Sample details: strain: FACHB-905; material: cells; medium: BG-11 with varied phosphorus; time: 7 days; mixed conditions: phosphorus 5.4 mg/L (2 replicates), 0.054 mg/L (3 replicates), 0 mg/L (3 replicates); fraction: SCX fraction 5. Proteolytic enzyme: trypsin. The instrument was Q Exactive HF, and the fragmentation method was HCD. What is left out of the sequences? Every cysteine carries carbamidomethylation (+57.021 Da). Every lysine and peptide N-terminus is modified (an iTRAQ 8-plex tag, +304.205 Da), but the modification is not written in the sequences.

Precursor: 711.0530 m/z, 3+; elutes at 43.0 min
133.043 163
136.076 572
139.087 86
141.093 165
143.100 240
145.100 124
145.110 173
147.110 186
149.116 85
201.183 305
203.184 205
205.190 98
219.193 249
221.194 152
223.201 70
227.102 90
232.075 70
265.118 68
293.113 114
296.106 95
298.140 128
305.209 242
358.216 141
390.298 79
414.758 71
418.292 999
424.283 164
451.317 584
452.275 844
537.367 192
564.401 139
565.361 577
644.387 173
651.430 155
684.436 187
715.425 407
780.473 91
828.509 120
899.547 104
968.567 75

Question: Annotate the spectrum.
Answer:
- 451.317: y1
- 564.401: y2
- 651.430: y3
- 780.473: y4
- 418.292: b1
- 644.387: b3
- 715.425: b4
- 828.509: b5
- 899.547: b6
- 390.298: a1
- 298.140: int. PEA
- 133.043: C(cam) immonium
- 136.076: Y immonium
- 305.209: whole tag

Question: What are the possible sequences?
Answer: LPEAIACYEESLK, probability 99%

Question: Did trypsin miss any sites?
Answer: No missed sites.

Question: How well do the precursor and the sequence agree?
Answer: Referenced to the computed m/z of 711.0570, the error is -5.6 ppm.

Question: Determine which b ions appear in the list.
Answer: b1, b3, b4, b5 and b6.